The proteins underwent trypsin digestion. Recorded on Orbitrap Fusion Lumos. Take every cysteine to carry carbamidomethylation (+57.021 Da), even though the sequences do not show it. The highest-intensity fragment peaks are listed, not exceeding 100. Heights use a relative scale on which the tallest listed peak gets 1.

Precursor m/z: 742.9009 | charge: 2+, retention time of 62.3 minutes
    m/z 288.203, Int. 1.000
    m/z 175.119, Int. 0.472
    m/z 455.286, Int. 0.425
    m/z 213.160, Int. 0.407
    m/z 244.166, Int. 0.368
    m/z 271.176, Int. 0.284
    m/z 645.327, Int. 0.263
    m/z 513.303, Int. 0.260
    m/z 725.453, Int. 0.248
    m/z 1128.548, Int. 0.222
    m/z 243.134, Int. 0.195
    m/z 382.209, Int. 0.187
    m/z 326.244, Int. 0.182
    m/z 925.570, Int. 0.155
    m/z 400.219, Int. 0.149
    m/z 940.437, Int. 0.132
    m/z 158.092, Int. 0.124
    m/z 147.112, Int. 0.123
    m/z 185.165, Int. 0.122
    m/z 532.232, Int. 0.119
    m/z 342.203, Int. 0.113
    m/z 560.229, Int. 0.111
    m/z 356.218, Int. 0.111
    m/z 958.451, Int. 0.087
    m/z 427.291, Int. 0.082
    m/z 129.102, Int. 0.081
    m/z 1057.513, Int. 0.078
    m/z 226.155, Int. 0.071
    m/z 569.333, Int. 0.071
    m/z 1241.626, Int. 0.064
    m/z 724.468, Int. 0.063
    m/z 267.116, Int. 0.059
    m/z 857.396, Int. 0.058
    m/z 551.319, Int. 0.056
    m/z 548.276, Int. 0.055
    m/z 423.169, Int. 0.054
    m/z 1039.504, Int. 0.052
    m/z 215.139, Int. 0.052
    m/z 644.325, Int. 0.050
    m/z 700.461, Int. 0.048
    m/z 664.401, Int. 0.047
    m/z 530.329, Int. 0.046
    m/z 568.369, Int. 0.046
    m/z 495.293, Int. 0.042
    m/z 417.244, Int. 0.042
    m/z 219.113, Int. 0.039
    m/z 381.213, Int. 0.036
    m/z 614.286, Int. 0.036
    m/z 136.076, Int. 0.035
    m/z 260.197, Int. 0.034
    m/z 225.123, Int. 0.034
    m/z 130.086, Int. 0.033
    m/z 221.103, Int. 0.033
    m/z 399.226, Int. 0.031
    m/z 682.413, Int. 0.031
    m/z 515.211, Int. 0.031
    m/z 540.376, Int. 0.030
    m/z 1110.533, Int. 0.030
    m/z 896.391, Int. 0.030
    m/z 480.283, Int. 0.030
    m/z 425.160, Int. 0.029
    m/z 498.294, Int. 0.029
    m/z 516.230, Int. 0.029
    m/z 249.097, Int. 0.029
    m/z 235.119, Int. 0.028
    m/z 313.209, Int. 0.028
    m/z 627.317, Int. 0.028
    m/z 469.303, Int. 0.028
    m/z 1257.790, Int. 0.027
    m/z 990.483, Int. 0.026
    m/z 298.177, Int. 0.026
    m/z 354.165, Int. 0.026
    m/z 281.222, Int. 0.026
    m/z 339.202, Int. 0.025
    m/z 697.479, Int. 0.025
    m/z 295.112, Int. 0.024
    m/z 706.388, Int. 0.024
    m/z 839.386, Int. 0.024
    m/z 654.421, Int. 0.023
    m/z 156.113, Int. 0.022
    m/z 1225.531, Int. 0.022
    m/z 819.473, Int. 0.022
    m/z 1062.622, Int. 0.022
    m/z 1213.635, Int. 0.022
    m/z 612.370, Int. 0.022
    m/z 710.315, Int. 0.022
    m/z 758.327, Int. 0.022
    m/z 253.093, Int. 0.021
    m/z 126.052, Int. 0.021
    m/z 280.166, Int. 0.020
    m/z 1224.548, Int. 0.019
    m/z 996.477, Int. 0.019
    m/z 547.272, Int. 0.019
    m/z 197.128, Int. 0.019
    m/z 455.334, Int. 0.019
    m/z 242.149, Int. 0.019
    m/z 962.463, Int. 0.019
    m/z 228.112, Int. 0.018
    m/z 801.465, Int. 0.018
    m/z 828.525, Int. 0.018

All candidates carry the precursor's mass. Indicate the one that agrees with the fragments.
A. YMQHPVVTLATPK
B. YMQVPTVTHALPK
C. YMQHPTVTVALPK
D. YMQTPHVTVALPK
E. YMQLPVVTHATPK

Pick C, YMQHPTVTVALPK. A count of matched b and y ions gives 9 for A, 8 for B, 14 for C, 11 for D and 6 for E.

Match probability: 99%
Peak annotations:
- y1-H2O, 129.102
- y1-NH3, 130.086
- imm Y, 136.076
- y1, 147.112
- y2-H2O, 226.155
- y2, 244.166
- a2, 267.116
- int PTV-H2O, 280.166
- b2, 295.112
- int PTV, 298.177
- int PTVT, 399.226
- b3, 423.169
- int PTVTV, 498.294
- a4, 532.232
- b4, 560.229
- int PTVTVA, 569.333
- b6, 758.327
- y8, 828.525
- b7-H2O, 839.386
- b7, 857.396
- y9, 925.570
- b8-H2O, 940.437
- b8, 958.451
- b9-H2O, 1039.504
- b9, 1057.513
- y10, 1062.622
- b10-H2O, 1110.533
- b10, 1128.548
- a11, 1213.635
- b11, 1241.626